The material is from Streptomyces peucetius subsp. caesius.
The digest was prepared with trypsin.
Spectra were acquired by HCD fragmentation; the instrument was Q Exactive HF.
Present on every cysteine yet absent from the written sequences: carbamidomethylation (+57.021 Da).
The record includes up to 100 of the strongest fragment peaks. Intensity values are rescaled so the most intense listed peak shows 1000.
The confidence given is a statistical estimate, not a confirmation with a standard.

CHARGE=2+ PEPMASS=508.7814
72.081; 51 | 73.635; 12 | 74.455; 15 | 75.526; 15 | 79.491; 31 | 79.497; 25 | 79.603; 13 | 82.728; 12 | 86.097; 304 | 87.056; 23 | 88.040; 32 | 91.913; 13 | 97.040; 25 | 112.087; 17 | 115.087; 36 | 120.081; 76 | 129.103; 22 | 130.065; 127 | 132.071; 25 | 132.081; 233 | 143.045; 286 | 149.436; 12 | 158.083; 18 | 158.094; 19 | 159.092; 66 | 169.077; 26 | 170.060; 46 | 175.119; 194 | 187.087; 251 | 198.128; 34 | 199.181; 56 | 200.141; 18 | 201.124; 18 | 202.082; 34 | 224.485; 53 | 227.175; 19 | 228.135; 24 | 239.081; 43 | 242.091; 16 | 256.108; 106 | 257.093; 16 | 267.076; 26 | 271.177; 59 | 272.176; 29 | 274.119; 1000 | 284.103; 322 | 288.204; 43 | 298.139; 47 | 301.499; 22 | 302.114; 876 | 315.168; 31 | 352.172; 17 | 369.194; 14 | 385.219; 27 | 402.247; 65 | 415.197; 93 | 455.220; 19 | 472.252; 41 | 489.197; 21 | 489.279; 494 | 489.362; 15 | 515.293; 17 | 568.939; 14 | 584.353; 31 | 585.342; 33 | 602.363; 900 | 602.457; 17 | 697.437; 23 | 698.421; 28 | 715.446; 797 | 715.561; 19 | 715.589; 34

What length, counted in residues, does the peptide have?
A total of 8 residues.

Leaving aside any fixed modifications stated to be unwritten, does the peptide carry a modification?
No modification to report.

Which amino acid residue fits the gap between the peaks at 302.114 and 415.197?
The step is 113.083; leucine or isoleucine (L/I) has residue mass 113.084 and matches it.

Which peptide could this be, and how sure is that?
  DWLLSNLR (0.99)

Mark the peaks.
* 274.119 = a2
* 602.363 = y5
* 302.114 = b2
* 715.446 = y6
* 489.279 = y4
* 284.103 = b2-H2O
* 86.097 = L/I immonium
* 175.119 = y1
* 415.197 = b3
* 159.092 = W immonium
* 402.247 = y3
* 271.177 = y2-NH3
* 199.181 = int(LL-CO)
* 288.204 = y2
* 472.252 = y4-NH3
* 202.082 = int(SN)
* 585.342 = y5-NH3
* 88.040 = a1
* 584.353 = y5-H2O
* 315.168 = int(LSN)
* 698.421 = y6-NH3
* 385.219 = y3-NH3
* 228.135 = int(NL)
* 87.056 = N immonium
* 697.437 = y6-H2O
* 227.175 = int(LL)
* 158.094 = y1-NH3
* 201.124 = int(LS)
* 200.141 = int(NL-CO)
* 112.087 = R-NH3 immonium

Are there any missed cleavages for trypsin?
Missed sites: 0.

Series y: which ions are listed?
y1, y2, y3, y4, y5 and y6.

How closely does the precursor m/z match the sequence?
Computed m/z 508.7798, giving +3.1 ppm error.